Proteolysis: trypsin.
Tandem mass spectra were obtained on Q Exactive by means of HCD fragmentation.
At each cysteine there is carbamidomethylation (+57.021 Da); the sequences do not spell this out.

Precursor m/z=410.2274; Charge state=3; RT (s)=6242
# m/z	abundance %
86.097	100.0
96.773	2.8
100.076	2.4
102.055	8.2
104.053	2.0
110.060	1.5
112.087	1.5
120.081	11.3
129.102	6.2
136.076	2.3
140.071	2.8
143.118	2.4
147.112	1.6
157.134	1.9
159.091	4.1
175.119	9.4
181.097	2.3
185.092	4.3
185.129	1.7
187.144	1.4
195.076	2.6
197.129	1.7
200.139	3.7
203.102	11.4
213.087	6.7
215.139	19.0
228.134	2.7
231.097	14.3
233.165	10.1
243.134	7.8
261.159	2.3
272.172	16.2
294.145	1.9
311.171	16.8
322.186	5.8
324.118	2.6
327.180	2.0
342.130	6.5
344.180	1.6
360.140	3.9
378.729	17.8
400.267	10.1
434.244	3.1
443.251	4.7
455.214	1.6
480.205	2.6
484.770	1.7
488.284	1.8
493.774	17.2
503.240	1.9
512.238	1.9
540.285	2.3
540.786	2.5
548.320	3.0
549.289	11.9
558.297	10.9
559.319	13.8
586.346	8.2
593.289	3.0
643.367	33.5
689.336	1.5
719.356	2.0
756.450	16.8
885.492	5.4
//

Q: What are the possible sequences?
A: IETELGWKPR (confidence 99%)

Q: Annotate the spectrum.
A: {"86.097": "immonium L/I", "102.055": "immonium E", "112.087": "immonium R-NH3", "159.091": "immonium W", "175.119": "y1", "203.102": "int(ET-CO)", "213.087": "int(ET-H2O)", "215.139": "a2", "231.097": "int(ET)", "243.134": "b2", "272.172": "y2", "322.186": "y5^2+", "342.130": "int(ETE-H2O)", "344.180": "b3", "360.140": "int(ETE)", "378.729": "y6^2+", "400.267": "y3", "434.244": "y7-H2O^2+", "443.251": "y7^2+", "455.214": "b4-H2O", "484.770": "y8-H2O^2+", "493.774": "y8^2+", "549.289": "y9-H2O^2+", "558.297": "y9^2+", "586.346": "y4", "643.367": "y5", "756.450": "y6", "885.492": "y7"}